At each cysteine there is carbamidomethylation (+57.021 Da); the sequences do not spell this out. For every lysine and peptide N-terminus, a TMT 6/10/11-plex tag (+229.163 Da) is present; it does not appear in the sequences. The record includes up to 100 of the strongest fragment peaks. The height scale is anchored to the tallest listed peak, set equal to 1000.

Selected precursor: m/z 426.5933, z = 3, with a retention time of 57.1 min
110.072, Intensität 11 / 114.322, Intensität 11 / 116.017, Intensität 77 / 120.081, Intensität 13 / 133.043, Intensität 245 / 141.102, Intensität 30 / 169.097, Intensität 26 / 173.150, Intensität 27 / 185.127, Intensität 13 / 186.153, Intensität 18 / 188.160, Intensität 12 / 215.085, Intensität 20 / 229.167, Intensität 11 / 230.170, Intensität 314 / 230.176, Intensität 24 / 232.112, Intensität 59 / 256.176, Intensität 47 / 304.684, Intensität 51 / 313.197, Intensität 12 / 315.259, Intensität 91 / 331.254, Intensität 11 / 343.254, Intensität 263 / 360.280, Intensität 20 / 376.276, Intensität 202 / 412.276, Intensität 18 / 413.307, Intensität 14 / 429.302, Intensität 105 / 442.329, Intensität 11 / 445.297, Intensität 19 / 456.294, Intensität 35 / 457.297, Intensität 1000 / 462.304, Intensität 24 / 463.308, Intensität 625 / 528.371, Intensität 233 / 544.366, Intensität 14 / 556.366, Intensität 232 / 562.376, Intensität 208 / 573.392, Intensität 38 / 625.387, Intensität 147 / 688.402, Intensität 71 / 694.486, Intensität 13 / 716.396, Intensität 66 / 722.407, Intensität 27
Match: LNVCVSK
How sure: 99%
PTMs: only the fixed ones
Formula: C50[13C]8H102N12[15N]2O15S
Calculated mass: 1276.7579 Da
Precursor mass error: +0.1 ppm
Cleavages seen: 6 of 6
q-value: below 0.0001
Measured neutral mass: 1276.758 Da
Order not fixed by the main ion series: none
Fragment annotation:
y1	376.276
y2	463.308
y3	562.376
y4	722.407
b1	343.254
b2	457.297
b3	556.366
b4	716.396
y2-H2O	445.297
y3-H2O	544.366
a1	315.259
a2	429.302
a3	528.371
a4	688.402
immonium C(cam)	133.043
whole tag	230.170

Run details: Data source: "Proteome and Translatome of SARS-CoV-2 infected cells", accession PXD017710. Derived from Homo sapiens. Digestion was done with trypsin. Instrument: Q Exactive HF (fragmentation by HCD).